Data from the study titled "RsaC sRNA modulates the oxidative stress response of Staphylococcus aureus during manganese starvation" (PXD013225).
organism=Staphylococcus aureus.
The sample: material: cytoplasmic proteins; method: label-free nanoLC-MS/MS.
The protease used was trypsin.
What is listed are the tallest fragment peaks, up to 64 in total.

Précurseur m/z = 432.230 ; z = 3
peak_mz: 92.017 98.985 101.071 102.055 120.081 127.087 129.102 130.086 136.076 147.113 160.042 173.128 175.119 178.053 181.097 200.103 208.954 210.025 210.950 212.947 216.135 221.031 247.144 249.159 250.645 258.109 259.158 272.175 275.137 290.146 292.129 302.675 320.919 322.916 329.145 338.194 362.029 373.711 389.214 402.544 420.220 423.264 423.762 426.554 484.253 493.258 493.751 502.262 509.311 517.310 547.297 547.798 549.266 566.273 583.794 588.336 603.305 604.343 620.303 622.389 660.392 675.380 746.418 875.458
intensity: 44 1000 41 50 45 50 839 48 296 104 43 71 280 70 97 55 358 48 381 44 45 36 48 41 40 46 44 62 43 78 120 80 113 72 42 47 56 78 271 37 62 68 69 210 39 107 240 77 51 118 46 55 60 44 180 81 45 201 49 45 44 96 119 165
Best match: KYQEAASKVDR [secure, 99%]
PTMs: none
Formula: C55H91N17O19
Matched intensity: 40%
Bond coverage: 10 of 10
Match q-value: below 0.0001
From protein: Large ribosomal subunit protein uL1 (rplA, P66091)
Taxon: Staphylococcus aureus
Order not fixed by the main ion series: none
Fragment annotation: {"y1": 175.12, "y2": 290.15, "y3": 389.21, "y4": 517.31, "y4++": 259.16, "y5": 604.34, "y5++": 302.68, "y6": 675.38, "y6++": 338.19, "y7": 746.42, "y7++": 373.71, "y8": 875.46, "y9++": 502.26, "y10++": 583.79, "b3": 420.22, "b4": 549.27, "b4++": 275.14, "b5": 620.30, "y4-NH3++": 250.65, "y9-H2O++": 493.26, "y9-NH3++": 493.75, "precursor-NH3+++": 426.55, "QEA internal": 329.15, "imm Q": 101.07, "imm E": 102.06, "imm Y": 136.08}